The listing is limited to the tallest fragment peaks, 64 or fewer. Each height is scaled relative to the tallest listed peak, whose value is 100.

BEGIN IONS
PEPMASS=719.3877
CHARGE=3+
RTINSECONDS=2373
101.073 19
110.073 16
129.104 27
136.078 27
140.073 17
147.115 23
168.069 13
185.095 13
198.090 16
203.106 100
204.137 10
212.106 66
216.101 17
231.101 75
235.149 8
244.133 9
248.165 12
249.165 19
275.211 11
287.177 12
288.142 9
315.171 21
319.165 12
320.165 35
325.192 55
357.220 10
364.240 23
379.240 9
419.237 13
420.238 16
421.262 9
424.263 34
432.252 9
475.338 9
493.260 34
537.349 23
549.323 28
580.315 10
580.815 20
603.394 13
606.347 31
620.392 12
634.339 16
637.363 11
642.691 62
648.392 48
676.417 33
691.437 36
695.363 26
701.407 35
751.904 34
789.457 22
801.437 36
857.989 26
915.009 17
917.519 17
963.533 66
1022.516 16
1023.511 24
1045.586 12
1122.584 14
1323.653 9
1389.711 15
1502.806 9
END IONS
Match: TEPNIVLSQEQQADTNIKK
Reliability: 0.99
Modifications: none; Chemical formula: C91H154N26O34; Monoisotopic mass: 2155.1121 Da; Intensity explained: 47%; Bonds covered: 12 of 18; Measured neutral mass: 2155.141 Da
Interpreted peaks:
m/z 147.115: y1
m/z 275.211: y2
m/z 603.394: y5
m/z 789.457: y7
m/z 917.519: y8
m/z 1045.586: y9
m/z 1389.711: y12
m/z 695.363: y12++
m/z 1502.806: y13
m/z 751.904: y13++
m/z 801.437: y14++
m/z 857.989: y15++
m/z 915.009: y16++
m/z 963.533: y17++
m/z 642.691: y17+++
m/z 231.101: b2
m/z 129.104: y1-H2O
m/z 203.106: a2
m/z 325.192: internal PNI
m/z 424.263: internal PNIV
m/z 537.349: internal PNIVL
m/z 101.073: imm(Q)

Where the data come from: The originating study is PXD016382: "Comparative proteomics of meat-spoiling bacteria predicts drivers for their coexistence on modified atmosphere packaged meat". Sample conditions: material: bacterial cells; medium: meat simulation medium; time: exponential growth phase. Protease used: trypsin. Mass spectrometer Q Exactive HF-X, fragmentation HCD.